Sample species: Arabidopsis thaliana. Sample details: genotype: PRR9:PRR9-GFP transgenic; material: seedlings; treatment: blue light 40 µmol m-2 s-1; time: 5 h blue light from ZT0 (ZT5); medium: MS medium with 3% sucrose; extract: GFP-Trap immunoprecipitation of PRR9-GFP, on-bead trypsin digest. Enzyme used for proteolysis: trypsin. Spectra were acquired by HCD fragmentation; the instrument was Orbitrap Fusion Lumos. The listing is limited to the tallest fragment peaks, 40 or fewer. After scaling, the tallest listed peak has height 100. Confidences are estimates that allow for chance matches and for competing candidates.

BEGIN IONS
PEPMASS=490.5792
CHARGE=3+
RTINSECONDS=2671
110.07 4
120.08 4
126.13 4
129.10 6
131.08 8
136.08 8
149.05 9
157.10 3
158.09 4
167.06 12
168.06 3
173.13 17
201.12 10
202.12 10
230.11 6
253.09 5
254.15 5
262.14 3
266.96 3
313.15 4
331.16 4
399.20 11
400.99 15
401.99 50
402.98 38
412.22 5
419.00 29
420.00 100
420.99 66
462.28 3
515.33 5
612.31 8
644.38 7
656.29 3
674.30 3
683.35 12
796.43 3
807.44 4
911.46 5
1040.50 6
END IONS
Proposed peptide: [Carbamidomethyl]-TATVEDIANVHDK
ID confidence: 70%
Not ruled out: none found
Neutral mass: 1468.716 Da
Peaks accounted for: 110.07 -> immonium H, 129.10 -> y1-H2O, 131.08 -> a1, 202.12 -> a2, 230.11 -> b2, 262.14 -> y2, 313.15 -> b3-H2O, 331.16 -> b3, 399.20 -> y3, 412.22 -> b4-H2O, 612.31 -> y5, 656.29 -> b6-H2O, 674.30 -> b6, 683.35 -> y6, 796.43 -> y7, 911.46 -> y8, 1040.50 -> y9